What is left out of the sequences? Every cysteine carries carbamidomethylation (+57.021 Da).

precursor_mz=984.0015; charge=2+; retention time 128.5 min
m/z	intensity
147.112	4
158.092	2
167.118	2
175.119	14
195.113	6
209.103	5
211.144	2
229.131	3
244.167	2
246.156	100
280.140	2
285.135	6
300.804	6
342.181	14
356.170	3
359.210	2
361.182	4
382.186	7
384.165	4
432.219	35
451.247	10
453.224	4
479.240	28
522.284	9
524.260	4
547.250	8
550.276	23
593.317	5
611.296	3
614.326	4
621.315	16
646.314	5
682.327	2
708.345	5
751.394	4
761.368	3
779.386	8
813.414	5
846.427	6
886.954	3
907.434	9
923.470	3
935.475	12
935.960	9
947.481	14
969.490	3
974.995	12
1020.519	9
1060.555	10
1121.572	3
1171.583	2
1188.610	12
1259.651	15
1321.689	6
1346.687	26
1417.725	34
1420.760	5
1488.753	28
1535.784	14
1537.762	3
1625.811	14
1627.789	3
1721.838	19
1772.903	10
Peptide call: PPFHAASAQLTSLVDADAR
Confidence: almost certain
PTMs: none | Elemental formula: C86H135N25O28 | Bond coverage: 17 of 18 | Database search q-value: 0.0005 | Peptide ends: one end was not made by the enzyme | Order taken from the database: S12-L13
Fragment ions:
158.092: y1-NH3
167.118: a2
175.119: y1
195.113: b2
209.103: HA internal
229.131: y2-NH3
246.156: y2
280.140: HAA internal
285.135: FH internal
342.181: b3
356.170: FHA internal
361.182: y3
382.186: PFH internal
432.219: y4
451.247: a4
453.224: PFHA internal
479.240: b4
522.284: a5
524.260: PFHAA internal
547.250: y5
550.276: b5
593.317: a6
611.296: PFHAAS internal
621.315: b6
646.314: y6
708.345: b7
761.368: b8-H2O
779.386: b8
813.414: y16^2
846.427: y8
886.954: y17^2
907.434: b9
935.475: y18^2
947.481: y9
974.995: parent-H2O^2
1020.519: b10
1060.555: y10
1121.572: b11
1171.583: y11-NH3
1188.610: y11
1259.651: y12
1321.689: b13
1346.687: y13
1417.725: y14
1420.760: b14
1488.753: y15
1535.784: b15
1625.811: y16
1721.838: b17
1772.903: y17

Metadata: Species of origin: Rattus norvegicus. Recorded for this sample: strain: Sprague-Dawley; material: liver; treatment: disulfiram; dose: 100 mg/kg body weight; medium: standard diet; time: 12 weeks. Enzymatic digestion was performed using trypsin. Fragmentation was carried out by HCD, with Q Exactive as the instrument.